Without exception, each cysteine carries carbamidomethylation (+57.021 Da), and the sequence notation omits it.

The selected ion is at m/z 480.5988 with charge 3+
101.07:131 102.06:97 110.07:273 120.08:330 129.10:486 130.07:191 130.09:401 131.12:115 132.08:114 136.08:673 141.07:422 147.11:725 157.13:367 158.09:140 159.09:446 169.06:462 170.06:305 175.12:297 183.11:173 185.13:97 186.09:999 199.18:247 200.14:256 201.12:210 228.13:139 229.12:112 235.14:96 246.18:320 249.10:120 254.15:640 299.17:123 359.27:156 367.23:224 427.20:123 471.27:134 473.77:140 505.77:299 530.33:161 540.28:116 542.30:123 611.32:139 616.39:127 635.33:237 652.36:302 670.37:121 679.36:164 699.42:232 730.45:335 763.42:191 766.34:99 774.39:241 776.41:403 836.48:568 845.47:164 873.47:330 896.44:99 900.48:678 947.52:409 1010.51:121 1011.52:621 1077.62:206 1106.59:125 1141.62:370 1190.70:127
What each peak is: 147.11 = y1 | 246.18 = y2 | 359.27 = y3 | 763.42 = y6 | 900.48 = y7 | 1141.62 = y9 | 186.09 = b2 | 299.17 = b3 | 129.10 = y1-H2O | 130.09 = y1-NH3 | 699.42 = y6-CH4SO | 836.48 = y7-CH4SO | 1011.52 = y8-NH3 | 1077.62 = y9-CH4SO | 1190.70 = y10-CH4SO | 169.06 = b2-NH3 | 158.09 = a2 | 101.07 = Imm-Q | 110.07 = Imm-H | 159.09 = Imm-W
Top candidate: ANILQHM[Oxidation]AWLVK
Estimated confidence: very high
Molecular formula: C66H106N18O16S; Error: -0.6 ppm; Species: Trypanosoma brucei; Neutral mass: 1438.775 Da; Residues the ladder does not order: A1-N2, L4-Q5, M7-W9

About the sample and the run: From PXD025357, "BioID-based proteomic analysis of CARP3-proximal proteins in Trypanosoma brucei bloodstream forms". The specimen is from Trypanosoma brucei. Sample conditions: material: cells; time: bloodstream form. The digest was prepared with trypsin. Acquisition was done on Q Exactive. Processing: isotope clusters collapsed and converted to charge 1; other peaks left as measured.